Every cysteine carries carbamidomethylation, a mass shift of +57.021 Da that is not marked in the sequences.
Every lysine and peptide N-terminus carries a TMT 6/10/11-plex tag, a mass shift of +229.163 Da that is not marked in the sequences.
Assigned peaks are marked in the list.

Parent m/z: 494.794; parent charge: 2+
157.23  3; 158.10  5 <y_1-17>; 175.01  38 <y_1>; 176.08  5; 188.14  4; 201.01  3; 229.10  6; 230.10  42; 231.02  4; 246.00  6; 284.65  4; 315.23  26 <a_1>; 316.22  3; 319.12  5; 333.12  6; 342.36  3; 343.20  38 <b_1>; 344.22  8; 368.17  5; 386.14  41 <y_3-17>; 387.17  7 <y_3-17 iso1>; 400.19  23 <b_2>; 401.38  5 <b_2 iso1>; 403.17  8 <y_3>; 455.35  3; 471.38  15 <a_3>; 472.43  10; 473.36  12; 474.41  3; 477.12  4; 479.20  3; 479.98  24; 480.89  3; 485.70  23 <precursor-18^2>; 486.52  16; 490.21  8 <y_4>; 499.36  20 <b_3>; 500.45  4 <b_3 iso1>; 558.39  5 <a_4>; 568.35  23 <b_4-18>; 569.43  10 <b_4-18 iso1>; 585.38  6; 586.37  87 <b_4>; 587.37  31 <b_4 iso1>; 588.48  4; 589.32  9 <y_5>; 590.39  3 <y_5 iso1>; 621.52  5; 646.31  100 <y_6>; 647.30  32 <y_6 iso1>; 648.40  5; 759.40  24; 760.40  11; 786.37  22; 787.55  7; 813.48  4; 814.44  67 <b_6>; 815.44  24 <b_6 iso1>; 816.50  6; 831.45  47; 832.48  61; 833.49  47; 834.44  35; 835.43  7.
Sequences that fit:
1. IGVSPMR (98%)
Explained intensity: 58% | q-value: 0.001 | Neutral mass: 987.573 Da | Order taken from the database: P5-M6

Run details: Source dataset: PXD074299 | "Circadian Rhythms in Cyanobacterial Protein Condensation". In terms of species, the sample is from Synechococcus elongatus PCC 7942 = FACHB-805. Experimental condition: strain: PCC 7942; time: dusk; extract: soluble supernatant fraction. Protein digestion was performed with trypsin. Precursors were fragmented using CID; instrument: Orbitrap Fusion Lumos. The fragment scans are low resolution (about ±0.5 m/z).